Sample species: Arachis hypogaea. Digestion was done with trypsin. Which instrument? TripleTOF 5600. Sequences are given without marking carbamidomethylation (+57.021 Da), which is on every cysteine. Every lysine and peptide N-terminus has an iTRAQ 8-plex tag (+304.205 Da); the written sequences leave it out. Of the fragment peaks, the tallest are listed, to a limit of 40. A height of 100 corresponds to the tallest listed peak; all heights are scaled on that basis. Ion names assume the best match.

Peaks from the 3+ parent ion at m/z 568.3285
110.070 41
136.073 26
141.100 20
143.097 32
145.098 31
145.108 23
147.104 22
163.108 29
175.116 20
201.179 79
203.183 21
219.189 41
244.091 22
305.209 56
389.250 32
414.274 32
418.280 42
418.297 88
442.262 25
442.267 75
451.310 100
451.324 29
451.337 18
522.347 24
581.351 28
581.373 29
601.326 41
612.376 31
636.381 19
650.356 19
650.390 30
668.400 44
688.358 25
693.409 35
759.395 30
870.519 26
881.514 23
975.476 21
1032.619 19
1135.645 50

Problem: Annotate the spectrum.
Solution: 418.30 b1; 668.40 b3; 693.41 y4; 650.39 b3-H2O; 451.32 y1; 581.35 b2; 136.07 Y immonium; 522.35 y2; 881.51 b5

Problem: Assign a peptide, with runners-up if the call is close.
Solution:
  IYSVNEGNAK 99%
Probable second peptide in the scan: HIGLSEASPDTIR/3 at m/z 567.31, with 389.25 y3; 601.33 y5; 612.38 b3; 688.36 y6; 759.40 y7; 975.48 y9